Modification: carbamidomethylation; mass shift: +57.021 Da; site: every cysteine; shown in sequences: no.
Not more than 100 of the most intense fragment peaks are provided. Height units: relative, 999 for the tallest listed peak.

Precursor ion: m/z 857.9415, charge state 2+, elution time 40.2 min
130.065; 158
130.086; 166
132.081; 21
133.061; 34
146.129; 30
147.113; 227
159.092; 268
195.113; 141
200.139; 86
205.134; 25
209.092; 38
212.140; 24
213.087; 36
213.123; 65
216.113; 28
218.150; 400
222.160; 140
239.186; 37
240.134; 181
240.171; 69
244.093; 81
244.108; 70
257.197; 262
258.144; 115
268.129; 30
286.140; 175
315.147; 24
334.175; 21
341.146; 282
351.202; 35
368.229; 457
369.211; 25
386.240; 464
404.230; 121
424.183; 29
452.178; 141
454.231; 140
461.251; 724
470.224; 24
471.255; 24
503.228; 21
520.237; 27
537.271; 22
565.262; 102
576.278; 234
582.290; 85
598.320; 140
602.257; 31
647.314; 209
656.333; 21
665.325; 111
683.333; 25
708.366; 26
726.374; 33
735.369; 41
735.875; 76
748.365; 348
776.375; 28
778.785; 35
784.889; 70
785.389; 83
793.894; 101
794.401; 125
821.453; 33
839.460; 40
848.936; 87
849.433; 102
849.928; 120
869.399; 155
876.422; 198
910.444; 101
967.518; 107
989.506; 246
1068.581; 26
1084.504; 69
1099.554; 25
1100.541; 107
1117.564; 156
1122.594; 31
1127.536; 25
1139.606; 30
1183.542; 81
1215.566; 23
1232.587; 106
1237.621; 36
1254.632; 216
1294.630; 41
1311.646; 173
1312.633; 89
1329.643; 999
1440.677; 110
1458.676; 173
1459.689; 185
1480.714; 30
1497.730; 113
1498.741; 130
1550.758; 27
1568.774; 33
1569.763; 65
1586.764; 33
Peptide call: KKEPDQLQTADGWAK
P(correct): 0.99
Theoretical neutral mass: 1713.8686 Da
Intensity explained: 82%
Bonds covered: 14 of 14
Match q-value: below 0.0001
Source protein: Photosystem I reaction center subunit XI, chloroplastic (KK1_018747, A0A151TAU0)
Position in protein: 170-184
Fragment annotation: 1329.643 -> y12, 461.251 -> y4, 386.240 -> b3, 368.229 -> b3-18, 218.150 -> y2, 748.365 -> y7, 341.146 -> int(PDQ), 159.092 -> imm. W, 257.197 -> b2, 989.506 -> y9, 576.278 -> y5, 147.113 -> y1, 1254.632 -> b11, 647.314 -> y6, 876.422 -> y8, 1459.689 -> y13 isotope, 240.134 -> int(KE-18), 1311.646 -> b12, 1458.676 -> y13, 130.086 -> y1-17, 1117.564 -> y10, 454.231 -> int(PDQL), 598.320 -> b5, 1498.741 -> b13 isotope, 794.401 -> y14^2+ isotope, 404.230 -> y3, 849.928 -> parent-17^2+ isotope, 258.144 -> int(KE), 1497.730 -> b13, 665.325 -> y12^2+, 1440.677 -> y13-18, 1100.541 -> y10-17, 967.518 -> b8, 1232.587 -> y11, 849.433 -> parent-17^2+, 793.894 -> y14^2+, 848.936 -> parent-18^2+, 200.139 -> y2-18, 582.290 -> int(PDQLQ), 785.389 -> b14^2+ isotope, 244.093 -> int(DQ), 244.108 -> int(GW), 784.889 -> b14^2+, 240.171 -> b2-17, 1569.763 -> y14-17, 1294.630 -> b12-17, 839.460 -> b7, 239.186 -> b2-18, 213.087 -> int(PD), 726.374 -> b6, 1568.774 -> b14, 821.453 -> b7-18, 1139.606 -> b10, 1480.714 -> b13-17, 776.375 -> b14-17^2+, 216.113 -> int(GW-28), 1550.758 -> b14-18, 708.366 -> b6-18, 369.211 -> b3-17, 1099.554 -> y10-18, 683.333 -> int(PDQLQT), 315.147 -> int(GWA), 471.255 -> int(QLQT), 470.224 -> int(KEPD), 1215.566 -> y11-17, 656.333 -> b12^2+

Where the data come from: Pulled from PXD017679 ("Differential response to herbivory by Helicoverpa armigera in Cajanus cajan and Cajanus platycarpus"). The sample was obtained from Cajanus cajan. Sample conditions: material: leaf. Cleaved with trypsin. Spectra from Q Exactive HF.